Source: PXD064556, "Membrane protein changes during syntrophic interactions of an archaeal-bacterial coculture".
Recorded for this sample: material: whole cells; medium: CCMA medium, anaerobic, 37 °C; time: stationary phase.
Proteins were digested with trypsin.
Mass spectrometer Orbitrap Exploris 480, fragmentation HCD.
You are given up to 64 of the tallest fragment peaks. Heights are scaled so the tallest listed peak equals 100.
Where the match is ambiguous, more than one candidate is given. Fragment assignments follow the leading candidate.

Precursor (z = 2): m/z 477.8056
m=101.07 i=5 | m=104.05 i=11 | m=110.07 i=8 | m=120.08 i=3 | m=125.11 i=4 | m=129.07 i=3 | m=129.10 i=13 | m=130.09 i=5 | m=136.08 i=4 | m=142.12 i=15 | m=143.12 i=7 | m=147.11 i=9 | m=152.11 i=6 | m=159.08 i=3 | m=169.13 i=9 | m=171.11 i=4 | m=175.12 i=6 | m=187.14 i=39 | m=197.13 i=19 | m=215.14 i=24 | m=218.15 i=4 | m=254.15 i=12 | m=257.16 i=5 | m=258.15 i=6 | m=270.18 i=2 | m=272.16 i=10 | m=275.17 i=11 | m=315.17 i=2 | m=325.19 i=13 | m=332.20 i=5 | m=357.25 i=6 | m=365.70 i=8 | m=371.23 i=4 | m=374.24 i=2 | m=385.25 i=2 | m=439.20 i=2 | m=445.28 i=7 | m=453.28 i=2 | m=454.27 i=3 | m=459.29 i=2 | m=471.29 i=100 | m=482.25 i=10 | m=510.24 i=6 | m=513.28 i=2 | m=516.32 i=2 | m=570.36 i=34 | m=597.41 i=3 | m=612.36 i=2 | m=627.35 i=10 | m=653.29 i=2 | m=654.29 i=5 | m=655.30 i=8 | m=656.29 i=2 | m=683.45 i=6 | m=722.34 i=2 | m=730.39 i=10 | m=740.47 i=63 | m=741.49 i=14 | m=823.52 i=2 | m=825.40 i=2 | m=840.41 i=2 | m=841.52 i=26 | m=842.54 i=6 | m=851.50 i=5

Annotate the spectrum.
imm. Q 101.07; y1-H2O 129.10; y1-NH3 130.09; int(GI-CO) 143.12; y1 147.11; int(TG) 159.08; int(GI) 171.11; a2 187.14; b2-H2O 197.13; b2 215.14; b3-H2O 254.15; y2-H2O 257.16; y2-NH3 258.15; int(GIV) 270.18; b3 272.16; y2 275.17; int(PVQ) 325.19; a4 357.25; int(TGIV) 371.23; y3 374.24; b4 385.25; y4-H2O 453.28; y4-NH3 454.27; y4 471.29; y5 570.36; y6 683.45; y7 740.47; y8 841.52

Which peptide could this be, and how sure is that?
LTGIVPVQK - 99%

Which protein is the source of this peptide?
EAL domain/GGDEF domain protein (DVU_1959, Q72AN3, Nitratidesulfovibrio vulgaris), residues 579 to 587.

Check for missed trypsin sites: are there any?
None present.

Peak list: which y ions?
y1, y2, y3, y4, y5, y6, y7 and y8.

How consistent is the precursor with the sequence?
A theoretical m/z of 477.8028 puts the error at +5.9 ppm.